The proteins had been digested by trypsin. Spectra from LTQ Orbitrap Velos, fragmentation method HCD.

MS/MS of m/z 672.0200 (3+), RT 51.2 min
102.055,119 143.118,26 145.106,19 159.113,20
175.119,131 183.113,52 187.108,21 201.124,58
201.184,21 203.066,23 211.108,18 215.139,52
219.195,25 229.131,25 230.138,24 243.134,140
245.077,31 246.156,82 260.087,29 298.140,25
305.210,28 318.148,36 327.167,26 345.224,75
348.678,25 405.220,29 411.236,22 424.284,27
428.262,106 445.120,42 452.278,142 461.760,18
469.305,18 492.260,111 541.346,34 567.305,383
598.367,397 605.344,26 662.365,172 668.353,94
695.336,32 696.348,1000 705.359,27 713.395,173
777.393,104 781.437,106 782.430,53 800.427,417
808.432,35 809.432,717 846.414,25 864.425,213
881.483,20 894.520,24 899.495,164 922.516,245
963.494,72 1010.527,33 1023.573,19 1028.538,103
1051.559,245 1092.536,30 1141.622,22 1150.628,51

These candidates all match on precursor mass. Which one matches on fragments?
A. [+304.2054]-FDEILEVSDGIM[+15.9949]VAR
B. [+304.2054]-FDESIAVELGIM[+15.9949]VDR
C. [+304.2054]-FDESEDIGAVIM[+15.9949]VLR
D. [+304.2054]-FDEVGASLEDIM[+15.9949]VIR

A, sequence [+304.2054]-FDEILEVSDGIM[+15.9949]VAR.

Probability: 99%
Assigned peaks:
175.119: y1+
246.156: y2+
345.224: y3+
492.260: y4+
605.344: y5+
662.365: y6+
777.393: y7+
864.425: y8+
963.494: y9+
1092.536: y10+
452.278: b1+
567.305: b2+
696.348: b3+
809.432: b4+
922.516: b5+
1051.559: b6+
1150.628: b7+
229.131: y2-NH3+
428.262: y4-CH4SO+
541.346: y5-CH4SO+
598.367: y6-CH4SO+
713.395: y7-CH4SO+
800.427: y8-CH4SO+
846.414: y8-H2O+
899.495: y9-CH4SO+
1028.538: y10-CH4SO+
1141.622: y11-CH4SO+
424.284: a1+
668.353: a3+
781.437: a4+
894.520: a5+
1023.573: a6+
159.113: internal VS-CO
187.108: internal VS
203.066: internal SD
215.139: internal EI-CO
243.134: internal EI
245.077: internal DE
260.087: internal SDG
318.148: internal GIM[+15.9949]
102.055: immonium E
305.210: intact tag
782.430: a4+ M+1